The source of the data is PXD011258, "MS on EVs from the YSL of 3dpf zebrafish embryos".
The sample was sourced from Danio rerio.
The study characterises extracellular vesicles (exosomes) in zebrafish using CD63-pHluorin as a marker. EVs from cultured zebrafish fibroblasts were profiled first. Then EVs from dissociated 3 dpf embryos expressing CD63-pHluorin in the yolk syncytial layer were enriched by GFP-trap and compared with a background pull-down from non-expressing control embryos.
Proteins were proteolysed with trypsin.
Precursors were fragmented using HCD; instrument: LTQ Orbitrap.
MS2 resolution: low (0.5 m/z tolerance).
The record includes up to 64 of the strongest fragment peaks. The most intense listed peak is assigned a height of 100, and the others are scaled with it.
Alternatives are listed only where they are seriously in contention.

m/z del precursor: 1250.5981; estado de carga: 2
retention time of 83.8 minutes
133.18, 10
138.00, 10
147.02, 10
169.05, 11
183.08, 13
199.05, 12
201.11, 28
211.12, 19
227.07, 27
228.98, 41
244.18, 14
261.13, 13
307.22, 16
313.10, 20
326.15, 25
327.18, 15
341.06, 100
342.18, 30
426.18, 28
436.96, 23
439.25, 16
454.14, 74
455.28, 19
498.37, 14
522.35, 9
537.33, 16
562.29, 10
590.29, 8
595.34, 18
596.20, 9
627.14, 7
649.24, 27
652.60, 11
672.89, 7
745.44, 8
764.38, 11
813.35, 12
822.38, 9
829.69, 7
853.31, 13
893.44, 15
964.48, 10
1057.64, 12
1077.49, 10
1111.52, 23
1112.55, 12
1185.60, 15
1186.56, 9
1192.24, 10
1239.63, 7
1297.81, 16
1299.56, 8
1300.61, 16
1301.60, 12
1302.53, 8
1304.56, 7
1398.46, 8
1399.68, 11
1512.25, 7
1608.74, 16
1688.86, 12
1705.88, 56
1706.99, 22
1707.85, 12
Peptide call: [+42.0106]-DAIPENLPPLTADFAEDKDVC[+57.0215]K
Posterior probability: 0.85
Alternative assignments: none of these 0.15
Mods: acetylation on the N-terminus and carbamidomethylation on C21
Chemical formula: C109H170N26O39S
Precursor mass error: -0.9 ppm
Matched intensity: 35%
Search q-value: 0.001
Source protein: Albumin (ALB, P02769)
Protein positions: 319-340
Protein's organism: Bos taurus
Precursor neutral mass: 2499.182 Da
Order not fixed by the main ion series: D1-A2, E5-L7, P9-D13, D17-V20
Ion assignments: 1705.88 = y15, 228.98 = b2, 342.18 = b3, 201.11 = a2, 649.24 = y5 or y11^2, 1111.52 = y9, 1706.99 = y15 iso1, 211.12 = b2-18, 307.22 = y2, 1608.74 = y14, 439.25 = b4, 893.44 = y7, 1185.60 = b11-18, 1112.55 = y9 iso1, 1688.86 = y15-17, 764.38 = y6, 147.02 = y1, 964.48 = y8, 1186.56 = b11-18 iso1